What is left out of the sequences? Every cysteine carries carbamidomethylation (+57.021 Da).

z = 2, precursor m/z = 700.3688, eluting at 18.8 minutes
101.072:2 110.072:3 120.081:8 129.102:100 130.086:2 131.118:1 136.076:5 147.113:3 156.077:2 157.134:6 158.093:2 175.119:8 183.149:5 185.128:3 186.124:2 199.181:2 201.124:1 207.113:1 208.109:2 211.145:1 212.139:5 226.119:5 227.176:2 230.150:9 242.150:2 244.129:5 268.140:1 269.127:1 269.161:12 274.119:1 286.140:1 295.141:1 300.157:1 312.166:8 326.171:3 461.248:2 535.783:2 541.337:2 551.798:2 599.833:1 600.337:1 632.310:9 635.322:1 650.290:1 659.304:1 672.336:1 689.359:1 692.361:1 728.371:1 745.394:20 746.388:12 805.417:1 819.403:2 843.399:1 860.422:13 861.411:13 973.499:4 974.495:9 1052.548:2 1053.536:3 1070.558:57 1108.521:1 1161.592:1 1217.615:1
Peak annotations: y(1) at 175.119; y(4) at 461.248; y(6) at 632.310; y(7) at 745.394; y(8) at 860.422; y(9) at 973.499; y(10) at 1070.558; y(10)++ at 535.783; y(11)++ at 599.833; y(1)-NH3 at 158.093; y(7)-NH3 at 728.371; y(8)-NH3 at 843.399; y(10)-H2O at 1052.548; y(10)-NH3 at 1053.536; b(3)-H2O at 312.166; int. DLG at 286.140; int. PID at 326.171; Q immonium at 101.072; y(11)++ isotope at 600.337
Peptide call: [Carbamyl]-GTKPIDLGNGQTR (near certain)
Modifications: carbamylation on the N-terminus; Formula: C57H98N20O21; Monoisotopic mass: 1398.7215 Da; Mass error: +1.1 ppm; Explained intensity: 37%; Source protein: Fumarylacetoacetase (FAH, P16930); Location: 369-381; Organism: Homo sapiens; Observed mass: 1398.723 Da; Stretches of unproven order: G1-T2, G8-N9, G10-T12

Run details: Source species: Homo sapiens. Tissue protein digested; peptides fractionated by basic reversed-phase LC into 12 fractions; label-free LC-MS/MS on Q Exactive (data-dependent acquisition), duplicate injections. Recorded for this sample: material: lung tissue; clinical group: lung squamous cell carcinoma tumor; method: label-free LC-MS/MS, Q Exactive, basic reversed-phase fractionation; fraction: bRPLC fraction 06. The digestion used trypsin. Dissociation method: HCD.